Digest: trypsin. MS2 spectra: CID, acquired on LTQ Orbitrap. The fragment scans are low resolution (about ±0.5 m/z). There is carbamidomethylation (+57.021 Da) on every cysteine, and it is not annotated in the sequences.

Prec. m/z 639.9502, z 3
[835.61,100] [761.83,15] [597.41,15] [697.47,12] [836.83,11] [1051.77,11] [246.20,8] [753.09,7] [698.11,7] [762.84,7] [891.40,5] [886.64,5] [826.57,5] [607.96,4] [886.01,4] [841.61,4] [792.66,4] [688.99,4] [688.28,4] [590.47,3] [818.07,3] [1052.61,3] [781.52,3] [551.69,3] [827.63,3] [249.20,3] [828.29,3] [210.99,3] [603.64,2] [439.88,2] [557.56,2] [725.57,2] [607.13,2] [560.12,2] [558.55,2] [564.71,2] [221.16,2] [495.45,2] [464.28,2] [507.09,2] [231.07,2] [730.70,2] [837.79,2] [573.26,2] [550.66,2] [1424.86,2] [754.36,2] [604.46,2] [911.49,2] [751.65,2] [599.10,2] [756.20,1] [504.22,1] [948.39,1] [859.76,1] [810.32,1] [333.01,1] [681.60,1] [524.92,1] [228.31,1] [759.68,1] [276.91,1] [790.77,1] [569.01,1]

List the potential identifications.
FTFEEAGEECKTQDAR (very strong)

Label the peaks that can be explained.
y2 = 246.20 | b2 = 249.20 | y7^2+ = 439.88 | y14^3+ = 557.56 | y5 = 590.47 | y10^2+ = 597.41 | y12-H2O^2+ = 688.28 | y12^2+ = 697.47 | y13^2+ = 761.83 | y14-H2O^2+ = 826.57 | y14^2+ = 835.61 | y15^2+ = 886.01

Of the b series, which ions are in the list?
b2.

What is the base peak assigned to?
Peak m/z 835.61 -> y14^2+: the last 14 residues (FEEAGEECKTQDAR), charge 2+.